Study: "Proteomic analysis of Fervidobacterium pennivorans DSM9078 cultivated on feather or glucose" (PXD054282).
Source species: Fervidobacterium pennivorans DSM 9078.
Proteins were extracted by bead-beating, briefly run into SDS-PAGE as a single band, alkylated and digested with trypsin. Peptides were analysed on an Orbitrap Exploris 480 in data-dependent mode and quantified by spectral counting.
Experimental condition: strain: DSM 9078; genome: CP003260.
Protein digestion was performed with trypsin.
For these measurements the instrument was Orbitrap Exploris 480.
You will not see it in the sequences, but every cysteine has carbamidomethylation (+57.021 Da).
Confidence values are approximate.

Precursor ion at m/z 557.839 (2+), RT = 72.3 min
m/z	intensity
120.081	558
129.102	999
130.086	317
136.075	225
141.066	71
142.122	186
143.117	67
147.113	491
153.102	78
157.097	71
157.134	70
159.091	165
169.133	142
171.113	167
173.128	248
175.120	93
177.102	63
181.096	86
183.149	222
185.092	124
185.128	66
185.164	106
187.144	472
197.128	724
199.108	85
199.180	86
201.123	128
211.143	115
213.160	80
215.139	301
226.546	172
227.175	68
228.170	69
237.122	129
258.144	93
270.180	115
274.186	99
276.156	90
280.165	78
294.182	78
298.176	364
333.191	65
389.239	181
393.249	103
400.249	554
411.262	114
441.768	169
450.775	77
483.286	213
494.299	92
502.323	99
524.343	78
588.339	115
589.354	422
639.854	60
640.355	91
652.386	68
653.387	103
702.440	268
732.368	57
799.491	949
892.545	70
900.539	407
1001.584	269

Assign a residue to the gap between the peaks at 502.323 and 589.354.
The gap equals 87.031 and corresponds to serine (S), which has a residue mass of 87.032.

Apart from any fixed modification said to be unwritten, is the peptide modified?
None to report.

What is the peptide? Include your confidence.
ITTPISILEK (0.99)

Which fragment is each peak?
129.102 y1-H2O, 130.086 y1-NH3, 147.113 y1, 171.113 internal-TP-CO, 173.128 internal-IS-CO, 181.096 internal-TP-H2O, 183.149 internal-PI-CO, 187.144 a2, 197.128 b2-H2O, 199.108 internal-TP, 199.180 internal-IL-CO, 201.123 internal-IS, 211.143 internal-PI, 215.139 b2, 227.175 internal-IL, 258.144 y2-H2O, 276.156 y2, 298.176 b3-H2O, 389.239 y3, 400.249 y7^2+, 411.262 internal-PISI, 441.768 y8-H2O^2+, 450.775 y8^2+, 502.323 y4, 524.343 internal-PISIL, 589.354 y5, 653.387 internal-PISILE, 702.440 y6, 799.491 y7, 900.539 y8, 1001.584 y9